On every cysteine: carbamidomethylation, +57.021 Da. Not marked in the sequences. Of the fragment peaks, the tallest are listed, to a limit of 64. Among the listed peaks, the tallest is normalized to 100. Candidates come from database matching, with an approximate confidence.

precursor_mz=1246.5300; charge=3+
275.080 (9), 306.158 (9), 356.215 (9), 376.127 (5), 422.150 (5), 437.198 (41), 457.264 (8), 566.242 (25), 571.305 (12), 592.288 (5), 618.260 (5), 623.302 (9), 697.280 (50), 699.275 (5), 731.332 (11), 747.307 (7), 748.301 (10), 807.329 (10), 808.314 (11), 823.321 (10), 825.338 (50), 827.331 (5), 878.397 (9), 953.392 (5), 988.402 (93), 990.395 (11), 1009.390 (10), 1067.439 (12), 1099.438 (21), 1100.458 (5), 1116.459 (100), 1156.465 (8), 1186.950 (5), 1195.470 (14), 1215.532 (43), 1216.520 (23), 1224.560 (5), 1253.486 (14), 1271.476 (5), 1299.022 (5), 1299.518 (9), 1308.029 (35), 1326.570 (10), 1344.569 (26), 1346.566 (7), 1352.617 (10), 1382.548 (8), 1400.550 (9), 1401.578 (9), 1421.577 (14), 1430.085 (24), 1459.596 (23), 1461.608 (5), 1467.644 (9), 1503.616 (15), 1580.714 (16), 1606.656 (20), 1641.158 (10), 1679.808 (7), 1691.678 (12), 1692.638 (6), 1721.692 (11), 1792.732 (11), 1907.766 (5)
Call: LEITNCFPFPQHTEDDADFDEVQYQMEMMR as its M+1 isotope 0.90
Theoretical neutral mass: 3735.5626 Da | Bonds covered: 21 of 29 | From protein: Eukaryotic translation initiation factor 3 subunit H (EIF3H, O15372) | Residues: 76-105 | Precursor neutral mass: 3736.568 Da (M+1 peak)
Peak identities: 275.080 int NC; 306.158 y2; 356.215 b3; 376.127 int TNC; 422.150 int NCF; 437.198 y3; 457.264 b4; 566.242 y4; 571.305 b5; 697.280 y5; 731.332 b6; 807.329 y6-H2O; 808.314 y6-NH3; 825.338 y6; 878.397 b7; 988.402 y7; 1099.438 y8-NH3; 1116.459 y8; 1186.950 y19-NH3++; 1195.470 y19++; 1215.532 y9; 1299.022 y21-H2O++; 1299.518 y21-NH3++; 1308.029 y21++; 1326.570 y10-H2O; 1344.569 y10; 1421.577 y23-NH3++; 1430.085 y23++; 1459.596 y11; 1503.616 y24++; 1606.656 y12; 1721.692 y13; 1792.732 y14; 1907.766 y15

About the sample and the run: This one is from Homo sapiens. Conditions of this sample: material: glioblastoma cell line cells. MS2 fragmentation method: HCD.